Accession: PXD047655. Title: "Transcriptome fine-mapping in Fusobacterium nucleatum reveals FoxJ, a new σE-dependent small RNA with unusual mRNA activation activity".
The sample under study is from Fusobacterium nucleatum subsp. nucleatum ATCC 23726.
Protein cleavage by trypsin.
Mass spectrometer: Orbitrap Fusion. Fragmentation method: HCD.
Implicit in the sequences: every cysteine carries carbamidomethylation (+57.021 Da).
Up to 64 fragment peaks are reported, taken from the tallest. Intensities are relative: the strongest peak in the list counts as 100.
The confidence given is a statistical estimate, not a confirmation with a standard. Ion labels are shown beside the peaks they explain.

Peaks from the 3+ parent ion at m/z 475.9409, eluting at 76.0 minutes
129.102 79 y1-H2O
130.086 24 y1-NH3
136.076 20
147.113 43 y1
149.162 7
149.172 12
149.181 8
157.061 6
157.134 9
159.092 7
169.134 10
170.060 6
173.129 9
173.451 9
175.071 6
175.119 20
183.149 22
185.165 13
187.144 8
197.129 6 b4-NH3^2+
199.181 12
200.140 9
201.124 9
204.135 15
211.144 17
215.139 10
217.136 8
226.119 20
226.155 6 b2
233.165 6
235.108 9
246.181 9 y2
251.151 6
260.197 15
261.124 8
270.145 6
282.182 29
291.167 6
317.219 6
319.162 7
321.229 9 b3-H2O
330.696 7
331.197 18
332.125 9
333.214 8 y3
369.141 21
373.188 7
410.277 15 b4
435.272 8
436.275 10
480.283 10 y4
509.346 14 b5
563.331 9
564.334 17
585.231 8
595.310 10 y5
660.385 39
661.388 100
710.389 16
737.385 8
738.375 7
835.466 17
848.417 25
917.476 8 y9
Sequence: KPIAVPS(-h2o)GVDFSVK
Confidence in the match: moderate
Next best: KPIAVPSGVD(-h2o)FSVK (very low)
Source protein: Large ribosomal subunit protein uL6 (rplF, Q8RIH1) | Precursor neutral mass: 1424.801 Da